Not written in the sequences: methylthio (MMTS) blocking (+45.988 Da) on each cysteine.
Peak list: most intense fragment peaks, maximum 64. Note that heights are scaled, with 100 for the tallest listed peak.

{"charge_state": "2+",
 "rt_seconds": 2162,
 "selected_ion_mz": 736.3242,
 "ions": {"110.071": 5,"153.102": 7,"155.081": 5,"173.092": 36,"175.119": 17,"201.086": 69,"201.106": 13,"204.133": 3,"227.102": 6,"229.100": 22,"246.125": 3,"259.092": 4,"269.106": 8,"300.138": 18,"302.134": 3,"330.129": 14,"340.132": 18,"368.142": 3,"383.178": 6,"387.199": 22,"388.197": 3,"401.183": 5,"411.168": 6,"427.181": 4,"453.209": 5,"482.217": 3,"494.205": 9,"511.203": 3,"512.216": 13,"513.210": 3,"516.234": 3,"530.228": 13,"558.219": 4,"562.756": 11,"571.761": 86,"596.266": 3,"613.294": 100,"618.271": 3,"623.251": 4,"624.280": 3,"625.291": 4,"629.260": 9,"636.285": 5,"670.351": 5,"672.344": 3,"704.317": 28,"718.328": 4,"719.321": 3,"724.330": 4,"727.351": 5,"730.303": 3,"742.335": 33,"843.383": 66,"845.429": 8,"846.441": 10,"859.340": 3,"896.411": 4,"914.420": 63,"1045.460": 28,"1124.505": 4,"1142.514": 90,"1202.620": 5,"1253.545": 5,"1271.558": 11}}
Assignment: AEEPMATEPEPDR [99%]
Modified residues: none
Molecular formula: C60H94N16O25S
Monoisotopic mass: 1470.6297 Da
Explained intensity: 80%
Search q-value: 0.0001
Protein match: Clustered mitochondria protein homolog (Cluh, A0A0U1RRV5)
Location: 1316-1328
Precursor neutral mass: 1470.634 Da
Order not fixed by the main ion series: A1-E2, P9-E10, P11-D12
Identified fragments:
- 173.092: a2
- 175.119: y1
- 201.086: b2
- 201.106: PM-CO internal
- 227.102: EP internal
- 229.100: PM internal
- 259.092: EE internal
- 300.138: PMA internal
- 302.134: a3
- 330.129: b3
- 387.199: y3
- 401.183: PMAT internal
- 427.181: b4
- 530.228: a5
- 558.219: b5
- 562.756: y10-H2O^2+
- 571.761: y10^2+
- 596.266: y5-NH3
- 613.294: y5
- 629.260: b6
- 636.285: y11^2+
- 724.330: y6-H2O
- 730.303: b7
- 742.335: y6
- 843.383: y7
- 896.411: y8-H2O
- 914.420: y8
- 1045.460: y9
- 1124.505: y10-H2O
- 1142.514: y10
- 1253.545: y11-H2O
- 1271.558: y11

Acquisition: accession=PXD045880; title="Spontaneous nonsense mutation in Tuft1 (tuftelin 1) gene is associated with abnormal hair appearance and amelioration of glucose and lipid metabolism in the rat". Biological source: Rattus norvegicus. Experimental condition: strain: BXH6 recombinant inbred; material: liver; genotype: Tuft1 nonsense mutant. Proteolysis: trypsin. Instrument: Orbitrap Exploris 480 (fragmentation by HCD).